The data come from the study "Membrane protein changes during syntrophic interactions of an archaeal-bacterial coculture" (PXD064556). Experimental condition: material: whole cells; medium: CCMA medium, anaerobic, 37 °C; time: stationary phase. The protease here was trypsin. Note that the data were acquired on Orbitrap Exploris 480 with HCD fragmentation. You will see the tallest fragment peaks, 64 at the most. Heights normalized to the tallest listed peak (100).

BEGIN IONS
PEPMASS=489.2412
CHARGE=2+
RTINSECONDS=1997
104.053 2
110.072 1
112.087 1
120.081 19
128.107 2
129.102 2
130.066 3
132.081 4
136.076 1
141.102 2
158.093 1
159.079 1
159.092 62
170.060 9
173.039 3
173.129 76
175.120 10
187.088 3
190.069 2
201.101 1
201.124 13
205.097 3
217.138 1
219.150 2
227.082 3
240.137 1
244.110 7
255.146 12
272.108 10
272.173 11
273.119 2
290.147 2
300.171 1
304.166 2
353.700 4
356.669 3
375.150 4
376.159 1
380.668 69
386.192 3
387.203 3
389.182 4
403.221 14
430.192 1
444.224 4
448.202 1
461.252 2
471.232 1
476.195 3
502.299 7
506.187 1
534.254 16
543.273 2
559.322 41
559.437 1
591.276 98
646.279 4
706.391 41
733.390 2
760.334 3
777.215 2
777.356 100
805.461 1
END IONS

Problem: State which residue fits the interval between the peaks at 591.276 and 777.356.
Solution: The peaks are 186.080 apart, matching tryptophan (W) with residue mass 186.079.

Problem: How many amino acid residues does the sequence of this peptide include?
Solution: Its length is 8 residues.

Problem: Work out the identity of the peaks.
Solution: y1 175.120, y2 272.173, y4 534.254, y5 591.276, y6 777.356, y6(2+) 389.182, b2 201.124, b3 387.203, b4 444.224, y1-17 158.093, y2-17 255.146, y6-17 760.334, y6-17(2+) 380.668, a2 173.129, int WG 244.110, int LW 300.171, int WGM 375.150, imm(M) 104.053, imm(R-17) 112.087, imm(W) 159.092

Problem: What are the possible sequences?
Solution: SLWGMMPR - 0.99

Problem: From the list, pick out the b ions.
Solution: b2, b3 and b4.

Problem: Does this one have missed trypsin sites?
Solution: None.

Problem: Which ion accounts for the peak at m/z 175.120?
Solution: The signal at m/z 175.120 corresponds to y1, namely the last residue (R), charge 1+.